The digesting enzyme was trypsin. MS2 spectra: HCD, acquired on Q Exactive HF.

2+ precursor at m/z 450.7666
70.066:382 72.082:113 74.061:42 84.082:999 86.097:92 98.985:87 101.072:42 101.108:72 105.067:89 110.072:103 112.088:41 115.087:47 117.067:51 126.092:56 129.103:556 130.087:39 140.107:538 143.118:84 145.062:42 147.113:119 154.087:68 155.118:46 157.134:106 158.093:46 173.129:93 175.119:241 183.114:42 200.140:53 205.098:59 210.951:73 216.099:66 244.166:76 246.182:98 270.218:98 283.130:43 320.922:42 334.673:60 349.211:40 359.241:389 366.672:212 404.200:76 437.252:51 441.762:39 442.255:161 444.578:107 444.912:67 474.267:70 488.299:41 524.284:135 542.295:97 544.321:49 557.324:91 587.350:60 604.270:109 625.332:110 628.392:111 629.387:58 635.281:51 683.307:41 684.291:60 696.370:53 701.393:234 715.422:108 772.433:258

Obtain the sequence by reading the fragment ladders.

For precursor m/z 450.7666 and charge 2+: neutral mass 899.519 Da.

y-ion ladder, read starting at the C-terminus, from H2O plus a proton (19.018):
y1 175.119: +156.101 = R
y? 359.241: +184.122 = tentatively A + L/I, order unknown
y? 474.267: +115.026 = D
y? 587.350: +113.083 = L/I
y? 701.393: +114.043 = N
y? 772.433: +71.040 = A
The last y ion falls 128.09 short of MH+, which corresponds to K

b series read N-terminus first; origin at a proton (1.007):
b2 200.140: +199.133 = tentatively A + K, order unknown
b? 542.295: +342.155 = a gap (residues unknown)
Difference between MH+ less water and the last b ion: 340.22 = a gap (residues unknown)

Partial sequence: KANLD[184.122 Da]R. L = Leu or Ile.

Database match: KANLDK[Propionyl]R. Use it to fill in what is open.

- K[Propionyl]: calculated 184.121, observed 184.122
The peptide's calculated mass is 899.519 Da.

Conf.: probable
Assigned peaks:
imm(K-NH3) 84.082
imm(L/I) 86.097
a1 101.108
imm(R-NH3) 112.088
y1-NH3 158.093
y1 175.119
b2-NH3 183.114
b2 200.140
y2 359.241
p-H2O(2+) 441.762
p-NH3(2+) 442.255
y3 474.267
b5-H2O 524.284
b5 542.295
y4 587.350
y5 701.393
y6 772.433